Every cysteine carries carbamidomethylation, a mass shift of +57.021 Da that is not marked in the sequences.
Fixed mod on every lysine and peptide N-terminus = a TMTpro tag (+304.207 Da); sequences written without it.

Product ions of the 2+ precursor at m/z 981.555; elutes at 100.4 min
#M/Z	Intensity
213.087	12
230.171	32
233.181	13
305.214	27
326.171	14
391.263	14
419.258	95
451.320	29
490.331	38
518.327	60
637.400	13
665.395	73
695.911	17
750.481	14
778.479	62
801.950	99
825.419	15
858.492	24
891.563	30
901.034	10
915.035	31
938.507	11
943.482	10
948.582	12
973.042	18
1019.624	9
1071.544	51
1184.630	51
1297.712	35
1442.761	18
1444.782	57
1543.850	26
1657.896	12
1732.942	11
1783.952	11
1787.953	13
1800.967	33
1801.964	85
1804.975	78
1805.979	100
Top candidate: NVFIIGATNRPDIID
Probability correct: 99%
Alternative assignments: n/a
Modified residues: only the fixed ones; Share of listed intensity explained: 65%; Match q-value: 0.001; Taxon: Homo sapiens; Cleavage: one end was not made by the enzyme
Assignments: 213.087 internal-PD | 305.214 intact tag | 326.171 internal-PDI | 391.263 a1 | 419.258 b1 | 490.331 a2 | 518.327 b2 | 637.400 a3 | 665.395 b3 | 695.911 b10++ | 750.481 a4 | 778.479 b4 | 801.950 b12++ | 858.492 b13++ | 891.563 b5 | 915.035 b14++ | 943.482 y8 | 948.582 b6 | 973.042 precursor-NH3++ | 1019.624 b7 | 1071.544 y10 | 1184.630 y11 | 1297.712 y12 | 1444.782 y13 | 1543.850 y14

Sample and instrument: Recorded for this sample: organism: Homo sapiens; influenza A virus; strain: A549; material: cells; fraction: F14. Peptides were produced with trypsin as the protease. Method used for fragmentation: HCD.